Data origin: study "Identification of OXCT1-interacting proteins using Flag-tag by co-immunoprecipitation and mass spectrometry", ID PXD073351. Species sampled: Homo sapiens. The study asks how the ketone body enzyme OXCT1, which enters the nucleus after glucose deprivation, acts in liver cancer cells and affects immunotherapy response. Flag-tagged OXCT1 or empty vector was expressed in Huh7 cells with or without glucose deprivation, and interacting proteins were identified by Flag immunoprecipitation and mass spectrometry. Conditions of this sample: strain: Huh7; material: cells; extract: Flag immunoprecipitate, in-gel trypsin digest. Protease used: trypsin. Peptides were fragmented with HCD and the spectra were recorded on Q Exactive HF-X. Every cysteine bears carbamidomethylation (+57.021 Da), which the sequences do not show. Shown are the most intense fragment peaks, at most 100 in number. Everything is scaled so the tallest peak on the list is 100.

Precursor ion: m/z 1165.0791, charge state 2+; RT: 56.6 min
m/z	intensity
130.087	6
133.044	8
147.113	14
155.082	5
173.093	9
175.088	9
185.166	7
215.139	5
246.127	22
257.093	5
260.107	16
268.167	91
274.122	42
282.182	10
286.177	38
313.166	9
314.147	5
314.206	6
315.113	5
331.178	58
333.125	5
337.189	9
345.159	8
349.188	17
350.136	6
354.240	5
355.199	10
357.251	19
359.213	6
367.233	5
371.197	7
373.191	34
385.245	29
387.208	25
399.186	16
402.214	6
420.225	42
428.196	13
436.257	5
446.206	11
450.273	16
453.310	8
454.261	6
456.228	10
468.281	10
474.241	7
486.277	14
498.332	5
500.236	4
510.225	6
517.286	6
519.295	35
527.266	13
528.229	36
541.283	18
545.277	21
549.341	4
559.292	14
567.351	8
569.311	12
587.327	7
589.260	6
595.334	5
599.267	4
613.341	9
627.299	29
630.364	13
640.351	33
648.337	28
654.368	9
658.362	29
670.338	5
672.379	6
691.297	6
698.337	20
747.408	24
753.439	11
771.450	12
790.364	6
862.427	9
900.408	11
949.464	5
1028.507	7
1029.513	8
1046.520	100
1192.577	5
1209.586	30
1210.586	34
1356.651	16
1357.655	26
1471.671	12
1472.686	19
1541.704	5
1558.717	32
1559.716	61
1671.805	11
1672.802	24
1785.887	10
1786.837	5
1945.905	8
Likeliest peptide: ATLVCLISDFYPSDVEVAW[Oxidation]K [fairly high, 90%]
Modified residues: oxidation on W19
Elemental formula: C107H161N23O33S
Error: +3.8 ppm
Share of listed intensity explained: 68%
Backbone bonds with an ion: 18 of 19
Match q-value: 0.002
Neutral mass: 2328.144 Da
Fragment assignments:
y9 1046.52
b3-H2O 268.17
y2-H2O 331.18
CL internal 274.12
y3 420.23
b3 286.18
PSDVE internal 528.23
y4 519.30
LVC internal 373.19
y10 M+1 1210.59
b6-H2O 640.35
y13 1558.72
y10 1209.59
PSDVEV internal 627.30
b6 658.36
b4 385.25
y5 648.34
CLI internal 387.21
y6 747.41
CL-CO internal 246.13
b5 545.28
a4 357.25
y12 M+1 1472.69
y2 349.19
y11 1356.65
VC internal 260.11
LVCL internal 486.28
y1 147.11
b5-H2O 527.27
a6 630.36
b7 771.45
y12 1471.67
y14 1671.81
b7-H2O 753.44
y7 862.43
b2 173.09
immonium C(cam) 133.04
y9-H2O M+1 1029.51
y9-H2O 1028.51
TLVC internal 474.24
a5 517.29
SDF internal 350.14
y3-H2O 402.21
TLV internal 314.21
y1-NH3 130.09
y8 949.46
b2-H2O 155.08
b4-H2O 367.23
TL internal 215.14